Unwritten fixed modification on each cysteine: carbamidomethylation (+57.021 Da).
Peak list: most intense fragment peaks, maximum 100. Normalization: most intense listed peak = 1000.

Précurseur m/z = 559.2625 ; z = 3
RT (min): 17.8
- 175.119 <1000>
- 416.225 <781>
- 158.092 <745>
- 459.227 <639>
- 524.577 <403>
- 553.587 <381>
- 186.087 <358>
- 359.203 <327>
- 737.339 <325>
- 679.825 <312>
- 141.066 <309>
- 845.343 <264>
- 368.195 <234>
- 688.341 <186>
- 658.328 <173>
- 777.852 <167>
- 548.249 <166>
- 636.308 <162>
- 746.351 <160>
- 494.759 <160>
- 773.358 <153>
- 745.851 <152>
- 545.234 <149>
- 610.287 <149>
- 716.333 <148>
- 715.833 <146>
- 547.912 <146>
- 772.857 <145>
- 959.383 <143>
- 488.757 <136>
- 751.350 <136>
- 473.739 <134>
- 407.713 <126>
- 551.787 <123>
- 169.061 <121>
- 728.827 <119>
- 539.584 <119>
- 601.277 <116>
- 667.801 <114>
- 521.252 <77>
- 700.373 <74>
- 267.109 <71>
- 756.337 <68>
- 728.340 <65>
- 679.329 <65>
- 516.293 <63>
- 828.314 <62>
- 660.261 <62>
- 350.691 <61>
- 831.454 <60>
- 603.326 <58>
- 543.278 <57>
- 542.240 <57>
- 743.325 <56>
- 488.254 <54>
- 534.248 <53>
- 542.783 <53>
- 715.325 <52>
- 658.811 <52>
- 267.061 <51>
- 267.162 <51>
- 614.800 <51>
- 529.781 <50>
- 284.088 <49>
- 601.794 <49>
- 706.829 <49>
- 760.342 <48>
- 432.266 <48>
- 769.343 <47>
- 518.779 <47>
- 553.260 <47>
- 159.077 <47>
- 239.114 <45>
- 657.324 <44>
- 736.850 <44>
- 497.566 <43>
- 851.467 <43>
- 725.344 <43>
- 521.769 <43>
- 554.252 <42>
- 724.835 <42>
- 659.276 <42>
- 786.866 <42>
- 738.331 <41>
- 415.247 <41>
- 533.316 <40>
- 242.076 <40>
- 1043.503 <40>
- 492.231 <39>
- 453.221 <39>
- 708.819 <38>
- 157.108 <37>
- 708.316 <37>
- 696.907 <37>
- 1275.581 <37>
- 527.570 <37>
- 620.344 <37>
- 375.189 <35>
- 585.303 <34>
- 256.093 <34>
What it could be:
1) NADSADRDNPSTTRR [99%]
Modifications: none
Elemental formula: C63H106N26O28
Calculated monoisotopic mass: 1674.7670 Da
Mass error: -0.8 ppm
Intensity explained: 63%
Bond coverage: 11 of 14
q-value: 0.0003
Measured neutral mass: 1674.766 Da
Residues the ladder does not order: S4-D6, T13-R14
What each peak is: 141.066 = int. SA-H2O, 157.108 = y1-H2O, 158.092 = a2, 159.077 = int. SA, 169.061 = b2-NH3, 175.119 = y1, 186.087 = b2, 267.162 = y4++, 284.088 = b3-NH3, 350.691 = y6-NH3++, 359.203 = y6++, 407.713 = y7-NH3++, 415.247 = y3-NH3, 416.225 = y7++, 432.266 = y3, 459.227 = y12+++, 473.739 = y8++, 516.293 = y4-NH3, 521.252 = y14+++, 533.316 = y4, 542.783 = y9-H2O++, 543.278 = y9-NH3++, 551.787 = y9++, 553.260 = precursor-H2O+++, 553.587 = precursor-NH3+++, 603.326 = y5-NH3, 620.344 = y5, 636.308 = y11-NH3++, 679.329 = y12-H2O++, 679.825 = y12-NH3++, 688.341 = y12++, 700.373 = y6-NH3, 736.850 = y13-H2O++, 737.339 = y13-NH3++, 745.851 = y13++, 746.351 = y13++ 13C, 772.857 = y14-NH3++, 773.358 = y14-NH3++ 13C, 828.314 = b8-NH3, 831.454 = y7, 845.343 = b8, 959.383 = b9

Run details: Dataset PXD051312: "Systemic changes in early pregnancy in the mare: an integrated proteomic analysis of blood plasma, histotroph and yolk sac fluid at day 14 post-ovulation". The sample comes from Equus caballus. Plasma lysed in Na2CO3 with inhibitors, sonicated, urea/thiourea denatured, reduced (DTT), alkylated (iodoacetamide), Lys-C/trypsin digested, lipids precipitated with formic acid, desalted; processed in batches of 12; LC-MS/MS on Orbitrap (Exactive Plus / Exploris 480). Proteins were subjected to digestion with trypsin. Fragmentation method: HCD.